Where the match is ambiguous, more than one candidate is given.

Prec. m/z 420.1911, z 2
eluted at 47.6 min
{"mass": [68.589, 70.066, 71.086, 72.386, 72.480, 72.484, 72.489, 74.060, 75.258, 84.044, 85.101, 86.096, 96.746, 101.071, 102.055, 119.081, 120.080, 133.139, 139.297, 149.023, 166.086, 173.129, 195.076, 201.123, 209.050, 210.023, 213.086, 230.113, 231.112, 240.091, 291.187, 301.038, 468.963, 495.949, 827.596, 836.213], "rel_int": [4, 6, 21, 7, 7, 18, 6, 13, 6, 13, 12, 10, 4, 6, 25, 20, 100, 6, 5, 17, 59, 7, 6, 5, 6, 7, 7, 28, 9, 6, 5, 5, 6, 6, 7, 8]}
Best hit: TQSLDEF (0.65)
Neutral mass: 838.368 Da
Marked peaks: 74.060 (a1) | 84.044 (imm(E-18)) | 86.096 (imm(L/I)) | 101.071 (imm(Q)) | 102.055 (imm(E)) | 120.080 (imm(F)) | 166.086 (y1) | 173.129 (int SL-28) | 201.123 (int SL) | 213.086 (b2-17) | 230.113 (b2)

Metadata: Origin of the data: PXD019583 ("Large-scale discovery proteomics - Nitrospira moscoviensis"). The sample analysed here came from Nitrospira moscoviensis. Sample details: run type: fraction series; strain: M-1; genome: NZ_CP011801.1; material: cells; medium: NOB mineral salts medium with nitrite; setting: membrane bioreactor, steady state; extract: soluble protein fraction, high pH reversed-phase fractionated; fraction: high pH fraction 1. Cleavage enzyme: trypsin. For these measurements the instrument was Q Exactive.